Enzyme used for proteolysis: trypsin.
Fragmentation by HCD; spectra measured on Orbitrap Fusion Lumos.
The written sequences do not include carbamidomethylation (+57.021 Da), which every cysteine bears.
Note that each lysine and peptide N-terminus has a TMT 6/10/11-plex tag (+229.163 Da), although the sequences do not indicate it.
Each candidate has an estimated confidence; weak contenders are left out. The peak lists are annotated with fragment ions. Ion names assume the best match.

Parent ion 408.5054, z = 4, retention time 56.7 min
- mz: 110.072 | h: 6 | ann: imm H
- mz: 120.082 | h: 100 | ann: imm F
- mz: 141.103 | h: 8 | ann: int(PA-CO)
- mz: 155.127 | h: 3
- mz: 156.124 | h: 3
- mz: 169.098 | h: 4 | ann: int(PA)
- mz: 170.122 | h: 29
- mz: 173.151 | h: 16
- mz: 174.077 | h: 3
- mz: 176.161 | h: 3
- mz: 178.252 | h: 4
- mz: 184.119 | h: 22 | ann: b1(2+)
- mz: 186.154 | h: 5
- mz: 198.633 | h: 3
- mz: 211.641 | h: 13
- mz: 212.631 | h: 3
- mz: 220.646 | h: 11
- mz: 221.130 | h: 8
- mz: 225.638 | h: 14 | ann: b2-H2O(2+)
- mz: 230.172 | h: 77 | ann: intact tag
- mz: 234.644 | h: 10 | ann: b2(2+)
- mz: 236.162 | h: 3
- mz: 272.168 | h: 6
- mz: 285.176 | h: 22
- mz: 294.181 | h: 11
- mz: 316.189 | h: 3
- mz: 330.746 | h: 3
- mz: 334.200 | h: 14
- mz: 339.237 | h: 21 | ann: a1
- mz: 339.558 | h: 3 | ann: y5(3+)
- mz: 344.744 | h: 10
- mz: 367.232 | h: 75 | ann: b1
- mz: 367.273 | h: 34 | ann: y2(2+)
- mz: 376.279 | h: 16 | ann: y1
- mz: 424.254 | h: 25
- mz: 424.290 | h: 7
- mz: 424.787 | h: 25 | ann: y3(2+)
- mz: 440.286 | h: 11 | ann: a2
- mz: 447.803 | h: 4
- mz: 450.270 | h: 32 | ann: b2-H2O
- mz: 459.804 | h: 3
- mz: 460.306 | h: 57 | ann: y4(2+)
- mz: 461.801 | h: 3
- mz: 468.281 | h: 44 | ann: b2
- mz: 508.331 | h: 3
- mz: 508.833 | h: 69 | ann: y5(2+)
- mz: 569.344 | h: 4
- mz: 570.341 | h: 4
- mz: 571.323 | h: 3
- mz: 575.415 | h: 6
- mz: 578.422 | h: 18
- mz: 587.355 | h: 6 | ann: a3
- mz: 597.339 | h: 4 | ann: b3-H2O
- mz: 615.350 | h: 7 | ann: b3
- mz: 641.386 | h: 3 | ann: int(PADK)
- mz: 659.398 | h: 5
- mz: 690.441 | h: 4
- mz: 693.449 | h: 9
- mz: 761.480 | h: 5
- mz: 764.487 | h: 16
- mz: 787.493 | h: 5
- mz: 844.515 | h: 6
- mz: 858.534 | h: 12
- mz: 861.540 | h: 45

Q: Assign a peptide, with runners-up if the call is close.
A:
  HTFPADKK: 99%

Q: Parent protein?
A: Arylsulfotransferase (Dhaf_3734, B8FRJ0), residues 78 to 85.